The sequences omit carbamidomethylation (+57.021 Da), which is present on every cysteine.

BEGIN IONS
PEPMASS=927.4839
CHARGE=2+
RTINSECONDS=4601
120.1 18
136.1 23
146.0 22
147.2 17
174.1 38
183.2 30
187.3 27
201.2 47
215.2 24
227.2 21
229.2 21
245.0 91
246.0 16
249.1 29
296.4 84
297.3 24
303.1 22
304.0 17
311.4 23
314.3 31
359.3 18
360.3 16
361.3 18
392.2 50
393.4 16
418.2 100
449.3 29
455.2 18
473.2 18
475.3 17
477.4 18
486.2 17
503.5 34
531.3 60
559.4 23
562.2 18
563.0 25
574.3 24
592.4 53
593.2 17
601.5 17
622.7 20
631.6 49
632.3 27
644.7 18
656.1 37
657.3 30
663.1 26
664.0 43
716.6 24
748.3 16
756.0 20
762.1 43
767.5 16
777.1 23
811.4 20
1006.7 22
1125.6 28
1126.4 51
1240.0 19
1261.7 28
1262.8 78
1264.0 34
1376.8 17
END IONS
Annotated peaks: b3-H2O = 296.4; b5 = 592.4; y12 2+ = 631.6; b2 = 201.2; b3 = 314.3; b2-H2O = 183.2; a4 = 449.3; y12 = 1261.7; b5-H2O = 574.3; imm Y = 136.1; y3-NH3 = 359.3; b4 = 477.4; y5 = 562.2; y13 = 1376.8; b5 M+1 = 593.2; y4 = 475.3
Top candidate: VTLYDPMSGILTSVQTK picked at isotope +1 (very low) or VTLYDPMSGILTSVQ[Deamidated]TK (very low)

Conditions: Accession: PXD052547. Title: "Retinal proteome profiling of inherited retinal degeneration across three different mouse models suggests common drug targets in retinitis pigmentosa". The sample under study is from Mus musculus. The sample: material: retina; genotype: RhoP23H/WT heterozygous; health: retinitis pigmentosa model (autosomal dominant). The proteins had been digested by trypsin. The peptide ions were fragmented by HCD; the mass spectrometer was Orbitrap Fusion Lumos. The fragment scans are low resolution (about ±0.5 m/z).